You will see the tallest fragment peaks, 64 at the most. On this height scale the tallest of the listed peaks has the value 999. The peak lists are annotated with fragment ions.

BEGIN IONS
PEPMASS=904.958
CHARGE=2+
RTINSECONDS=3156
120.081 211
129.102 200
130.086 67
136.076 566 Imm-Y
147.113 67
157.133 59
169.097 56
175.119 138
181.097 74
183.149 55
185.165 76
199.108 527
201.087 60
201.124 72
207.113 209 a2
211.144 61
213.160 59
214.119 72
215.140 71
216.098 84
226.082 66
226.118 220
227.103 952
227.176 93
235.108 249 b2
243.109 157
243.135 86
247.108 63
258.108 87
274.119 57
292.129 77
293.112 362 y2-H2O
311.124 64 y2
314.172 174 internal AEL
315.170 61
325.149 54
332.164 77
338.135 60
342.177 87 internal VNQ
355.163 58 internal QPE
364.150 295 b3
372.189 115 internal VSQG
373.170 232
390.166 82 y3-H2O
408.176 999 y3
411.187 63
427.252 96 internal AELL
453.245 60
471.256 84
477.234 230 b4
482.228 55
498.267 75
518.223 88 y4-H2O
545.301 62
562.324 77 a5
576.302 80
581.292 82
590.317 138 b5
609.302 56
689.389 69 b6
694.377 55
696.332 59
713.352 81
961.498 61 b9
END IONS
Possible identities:
#1 YAELLVSQGVVNQPEY - 99%
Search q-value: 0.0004
Protein match: 2-oxoglutarate dehydrogenase complex component E1 (Ogdh, Q60597)
Position in protein: 540-555
Precursor neutral mass: 1807.901 Da

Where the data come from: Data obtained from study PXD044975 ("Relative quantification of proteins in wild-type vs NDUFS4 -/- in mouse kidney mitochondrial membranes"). The sample originates from Mus musculus. Sample details: material: kidney mitochondrial membranes; genotype: wild type; health: healthy; time: age 4-5 weeks. Peptides were generated by digestion with trypsin. Peptides were fragmented with HCD and the spectra were recorded on Q Exactive HF.